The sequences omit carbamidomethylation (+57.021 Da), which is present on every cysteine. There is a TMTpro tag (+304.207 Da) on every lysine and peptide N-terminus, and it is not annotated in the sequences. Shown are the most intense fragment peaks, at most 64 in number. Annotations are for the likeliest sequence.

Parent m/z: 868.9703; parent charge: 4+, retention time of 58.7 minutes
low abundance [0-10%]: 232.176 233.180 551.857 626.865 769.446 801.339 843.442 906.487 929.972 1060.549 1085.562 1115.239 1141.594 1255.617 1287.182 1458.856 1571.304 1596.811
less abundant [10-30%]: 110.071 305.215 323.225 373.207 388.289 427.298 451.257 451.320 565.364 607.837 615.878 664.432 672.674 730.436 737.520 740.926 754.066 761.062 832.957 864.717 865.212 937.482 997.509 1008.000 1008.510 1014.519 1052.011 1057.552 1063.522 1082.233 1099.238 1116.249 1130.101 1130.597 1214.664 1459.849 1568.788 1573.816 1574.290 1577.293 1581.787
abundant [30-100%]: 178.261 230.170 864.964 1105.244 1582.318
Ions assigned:
y1 451.320
y2 565.364
y3 664.432
y8 1214.664
y8++ 607.837
y12++ 843.442
y15++ 1008.000
b1 737.520
b5++ 615.878
b7 1458.856
b14++ 1130.101
prec-NH3++++ 864.717
immonium H 110.071
tag ion 305.215
prec-NH3++++ iso1 864.964
prec-NH3++++ iso2 865.212
y15++ iso1 1008.510
b14++ iso1 1130.597
b7 iso1 1459.849
Top hit: KVQHELDEAEERADIAESQVNK + a sodium ion in place of a proton (+21.982 Da) (site open)
Confidence: uncertain
Competing matches: none
Precursor neutral mass: 3471.852 Da

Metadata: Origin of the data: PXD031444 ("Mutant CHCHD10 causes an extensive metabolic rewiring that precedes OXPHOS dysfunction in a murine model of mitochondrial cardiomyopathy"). Sample source (organism): Mus musculus. Experimental condition: material: heart. Peptides were produced with trypsin as the protease. Acquisition: HCD on Orbitrap Fusion Lumos.